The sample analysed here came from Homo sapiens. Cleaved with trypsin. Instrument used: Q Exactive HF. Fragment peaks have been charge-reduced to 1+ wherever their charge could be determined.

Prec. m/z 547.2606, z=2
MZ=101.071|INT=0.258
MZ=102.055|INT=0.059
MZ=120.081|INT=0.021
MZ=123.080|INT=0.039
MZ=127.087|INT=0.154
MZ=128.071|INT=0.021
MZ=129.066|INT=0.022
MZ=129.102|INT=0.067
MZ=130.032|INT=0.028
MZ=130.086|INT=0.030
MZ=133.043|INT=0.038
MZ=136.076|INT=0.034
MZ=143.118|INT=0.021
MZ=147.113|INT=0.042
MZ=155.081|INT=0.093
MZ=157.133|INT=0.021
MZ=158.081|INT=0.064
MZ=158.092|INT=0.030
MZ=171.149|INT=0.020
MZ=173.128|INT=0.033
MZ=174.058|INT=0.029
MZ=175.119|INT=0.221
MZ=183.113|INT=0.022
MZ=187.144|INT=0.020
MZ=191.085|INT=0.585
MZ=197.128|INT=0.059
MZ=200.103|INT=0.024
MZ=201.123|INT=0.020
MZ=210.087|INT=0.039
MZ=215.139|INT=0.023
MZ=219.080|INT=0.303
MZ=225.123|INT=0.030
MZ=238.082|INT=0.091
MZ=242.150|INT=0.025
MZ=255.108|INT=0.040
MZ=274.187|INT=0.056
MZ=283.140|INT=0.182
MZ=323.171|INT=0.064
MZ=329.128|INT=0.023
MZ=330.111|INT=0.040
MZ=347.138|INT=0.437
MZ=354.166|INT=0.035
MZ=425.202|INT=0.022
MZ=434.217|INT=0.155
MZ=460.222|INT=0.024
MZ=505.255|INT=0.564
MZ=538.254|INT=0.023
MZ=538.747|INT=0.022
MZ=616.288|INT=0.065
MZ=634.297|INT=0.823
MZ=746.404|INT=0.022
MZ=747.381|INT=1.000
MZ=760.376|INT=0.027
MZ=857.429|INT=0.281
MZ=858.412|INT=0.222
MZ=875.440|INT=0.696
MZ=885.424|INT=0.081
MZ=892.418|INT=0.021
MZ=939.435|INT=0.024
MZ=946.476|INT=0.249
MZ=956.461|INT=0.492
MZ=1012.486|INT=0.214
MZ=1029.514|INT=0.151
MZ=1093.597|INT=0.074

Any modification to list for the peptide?
Reportable modification: yes; oxidation on M1 and carbamidomethylation on C7.

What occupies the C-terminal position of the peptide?
Residue: arginine (R).

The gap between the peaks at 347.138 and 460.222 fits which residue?
gap=113.084; residue=leucine or isoleucine (L/I); residue mass=113.084

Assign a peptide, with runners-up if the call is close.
{"M(ox)AQLEAC(cam)VR": 0.99}

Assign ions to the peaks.
101.07  imm. Q
102.06  imm. E
133.04  imm. C(cam)
155.08  b2-CH4SO
158.09  y1-NH3
175.12  y1
191.09  a2
200.10  int. AQ
219.08  b2
242.15  int. QL
274.19  y2
283.14  b3-CH4SO
329.13  b3-H2O
330.11  b3-NH3
347.14  b3
434.22  y3
460.22  b4
505.26  y4
538.25  prec-H2O 2+
538.75  prec-NH3 2+
616.29  y5-H2O
634.30  y5
747.38  y6
857.43  y7-H2O
858.41  y7-NH3
875.44  y7
946.48  y8